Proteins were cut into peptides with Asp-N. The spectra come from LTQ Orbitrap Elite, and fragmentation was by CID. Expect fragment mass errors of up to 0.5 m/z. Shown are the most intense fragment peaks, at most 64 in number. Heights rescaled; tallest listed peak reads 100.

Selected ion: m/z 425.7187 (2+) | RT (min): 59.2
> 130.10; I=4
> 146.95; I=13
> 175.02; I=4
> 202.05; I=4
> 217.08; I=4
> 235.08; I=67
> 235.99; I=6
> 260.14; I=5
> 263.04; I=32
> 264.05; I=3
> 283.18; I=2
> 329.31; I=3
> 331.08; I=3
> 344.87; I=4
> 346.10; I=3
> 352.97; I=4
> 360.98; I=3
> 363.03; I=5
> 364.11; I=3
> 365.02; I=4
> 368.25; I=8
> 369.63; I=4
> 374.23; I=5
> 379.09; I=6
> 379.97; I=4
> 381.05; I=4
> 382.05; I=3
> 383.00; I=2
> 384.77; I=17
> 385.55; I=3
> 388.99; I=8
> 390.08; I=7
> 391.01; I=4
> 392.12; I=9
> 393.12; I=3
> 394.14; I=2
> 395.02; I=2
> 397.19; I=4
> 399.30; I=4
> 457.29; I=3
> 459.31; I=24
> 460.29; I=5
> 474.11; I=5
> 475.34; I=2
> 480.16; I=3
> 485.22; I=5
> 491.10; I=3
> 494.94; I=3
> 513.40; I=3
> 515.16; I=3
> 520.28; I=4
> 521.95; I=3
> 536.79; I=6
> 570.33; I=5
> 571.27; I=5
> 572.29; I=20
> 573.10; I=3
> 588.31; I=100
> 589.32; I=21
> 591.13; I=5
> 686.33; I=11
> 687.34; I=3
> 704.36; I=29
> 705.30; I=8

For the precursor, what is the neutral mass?
It is 849.423 Da, since (m/z − 1.00728) × 2 gives that value.

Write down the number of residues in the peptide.
Length: 7 residues.

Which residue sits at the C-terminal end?
Glutamine, i.e. Q.

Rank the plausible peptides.
DFEKALQ
Match probability: 99%
Alternative assignments: none close

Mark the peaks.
{"y1": 146.95, "a2": 235.08, "y2": 260.14, "b2": 263.04, "y3": 331.08, "y6(2+)": 368.25, "b3": 392.12, "y4": 459.31, "y4+i": 460.29, "b4": 520.28, "y5-H2O": 570.33, "y5-NH3": 571.27, "y5": 588.31, "y5+i": 589.32, "b6-H2O": 686.33, "b6": 704.36, "b6+i": 705.30}

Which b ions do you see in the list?
b2, b3, b4 and b6.

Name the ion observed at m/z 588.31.
Ion y5 is the peak at m/z 588.31: the last 5 residues (EKALQ), charge 1+.